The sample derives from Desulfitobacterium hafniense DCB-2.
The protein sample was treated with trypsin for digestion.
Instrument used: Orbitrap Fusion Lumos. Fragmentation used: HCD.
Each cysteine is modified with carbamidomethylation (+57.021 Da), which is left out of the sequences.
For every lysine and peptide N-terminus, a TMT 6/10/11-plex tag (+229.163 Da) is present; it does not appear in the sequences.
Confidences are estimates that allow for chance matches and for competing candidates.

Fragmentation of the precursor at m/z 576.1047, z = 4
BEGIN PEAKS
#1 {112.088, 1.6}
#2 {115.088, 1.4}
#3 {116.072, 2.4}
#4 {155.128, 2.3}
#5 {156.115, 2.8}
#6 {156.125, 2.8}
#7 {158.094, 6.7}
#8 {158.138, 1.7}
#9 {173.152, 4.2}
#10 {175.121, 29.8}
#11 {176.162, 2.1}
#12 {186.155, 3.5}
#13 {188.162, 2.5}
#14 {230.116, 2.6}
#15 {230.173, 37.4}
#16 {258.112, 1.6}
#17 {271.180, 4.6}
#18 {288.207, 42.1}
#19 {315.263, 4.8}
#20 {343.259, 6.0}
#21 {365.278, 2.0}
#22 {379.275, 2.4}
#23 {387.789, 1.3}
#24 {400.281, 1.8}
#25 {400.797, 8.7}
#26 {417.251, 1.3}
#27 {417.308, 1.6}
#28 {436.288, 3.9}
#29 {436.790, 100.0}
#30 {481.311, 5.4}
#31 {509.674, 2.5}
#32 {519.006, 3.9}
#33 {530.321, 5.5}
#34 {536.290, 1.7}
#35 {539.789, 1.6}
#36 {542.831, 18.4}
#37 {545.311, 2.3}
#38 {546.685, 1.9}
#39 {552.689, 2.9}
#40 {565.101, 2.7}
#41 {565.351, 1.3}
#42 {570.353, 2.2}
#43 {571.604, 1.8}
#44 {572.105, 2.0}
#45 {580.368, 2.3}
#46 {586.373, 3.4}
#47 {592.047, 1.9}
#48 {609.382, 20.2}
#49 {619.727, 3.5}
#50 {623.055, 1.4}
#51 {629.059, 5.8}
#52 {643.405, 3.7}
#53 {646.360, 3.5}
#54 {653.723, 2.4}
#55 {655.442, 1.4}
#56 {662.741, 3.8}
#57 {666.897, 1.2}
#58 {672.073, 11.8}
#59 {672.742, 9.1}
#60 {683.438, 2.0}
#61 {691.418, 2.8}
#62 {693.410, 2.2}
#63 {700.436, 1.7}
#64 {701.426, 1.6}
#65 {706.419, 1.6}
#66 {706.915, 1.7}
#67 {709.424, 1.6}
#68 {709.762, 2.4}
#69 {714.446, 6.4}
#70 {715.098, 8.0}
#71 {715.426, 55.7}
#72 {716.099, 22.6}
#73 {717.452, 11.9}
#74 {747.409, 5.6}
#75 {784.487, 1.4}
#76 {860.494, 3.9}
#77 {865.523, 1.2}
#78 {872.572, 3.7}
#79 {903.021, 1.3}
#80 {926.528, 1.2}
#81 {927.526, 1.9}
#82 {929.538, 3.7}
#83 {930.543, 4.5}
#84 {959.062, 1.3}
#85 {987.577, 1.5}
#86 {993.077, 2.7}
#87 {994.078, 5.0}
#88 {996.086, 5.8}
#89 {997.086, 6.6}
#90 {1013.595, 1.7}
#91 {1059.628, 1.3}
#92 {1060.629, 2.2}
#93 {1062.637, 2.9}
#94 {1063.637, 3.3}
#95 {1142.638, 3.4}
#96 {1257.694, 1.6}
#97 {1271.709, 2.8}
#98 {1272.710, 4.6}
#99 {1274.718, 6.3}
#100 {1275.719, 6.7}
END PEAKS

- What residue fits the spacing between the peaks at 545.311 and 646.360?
  The spacing comes out at 101.049. That corresponds to threonine (T), residue mass 101.048.

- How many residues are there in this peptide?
  Number of residues: 14.

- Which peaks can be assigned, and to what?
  {"y1+ +R": 175.121, "y2+ +L": 288.207, "y3+ +E": 417.251, "y4+ +Q": 545.311, "y5+ +T": 646.360, "y6+ +T": 747.409, "y7+ +L": 860.494, "y8++ +K": 609.382, "y9++ +D": 666.897, "y10++ +P": 715.426, "y13+++ +GKD": 653.723, "b1+ +L": 343.259, "b2+ +G": 400.281, "b3++ +K": 379.275, "b4+ +D": 872.572, "b4++": 436.790, "b6++ +PD": 542.831, "b7+++ +K": 481.311, "b8+++ +L": 519.006, "b9+++ +T": 552.689, "b10+++ +T": 586.373, "b11+++ +Q": 629.059, "b12+++ +E": 672.073, "b13+++ +L": 709.762, "y1-NH3+": 158.094, "y2-NH3+": 271.180, "y10-H2O++": 706.419, "y10-NH3++": 706.915, "a1+": 315.263, "precursor-H2O++++": 571.604, "int(TQ)": 230.116, "int(QE)": 258.112, "int(GKD)": 530.321, "int(KDP)": 570.353, "int(PDKL)": 683.438, "int(PDKLT)": 784.487, "imm(R-NH3)": 112.088, "intact tag": 230.173}

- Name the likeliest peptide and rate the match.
  LGKDPDKLTTQELR
Chance of being right: 0.99